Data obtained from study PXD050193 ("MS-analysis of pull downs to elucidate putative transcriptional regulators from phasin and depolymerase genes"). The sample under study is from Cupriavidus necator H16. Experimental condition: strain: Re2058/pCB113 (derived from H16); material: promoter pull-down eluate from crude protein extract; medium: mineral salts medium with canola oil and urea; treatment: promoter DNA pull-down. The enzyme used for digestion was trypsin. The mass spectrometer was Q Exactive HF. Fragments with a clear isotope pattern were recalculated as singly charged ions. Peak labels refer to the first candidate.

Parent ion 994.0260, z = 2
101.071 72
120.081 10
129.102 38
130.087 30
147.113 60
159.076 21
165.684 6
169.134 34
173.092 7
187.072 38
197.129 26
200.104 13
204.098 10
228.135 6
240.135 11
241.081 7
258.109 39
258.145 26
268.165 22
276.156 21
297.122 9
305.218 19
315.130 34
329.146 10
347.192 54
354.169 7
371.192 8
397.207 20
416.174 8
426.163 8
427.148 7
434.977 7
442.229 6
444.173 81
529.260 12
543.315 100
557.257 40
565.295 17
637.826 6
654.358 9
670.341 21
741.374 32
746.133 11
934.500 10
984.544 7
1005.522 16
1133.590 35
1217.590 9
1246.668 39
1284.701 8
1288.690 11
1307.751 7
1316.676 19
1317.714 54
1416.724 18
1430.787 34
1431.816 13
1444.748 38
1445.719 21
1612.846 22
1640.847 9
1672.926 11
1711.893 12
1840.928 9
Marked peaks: -
Top candidate: unknown
Measured neutral mass: 1986.037 Da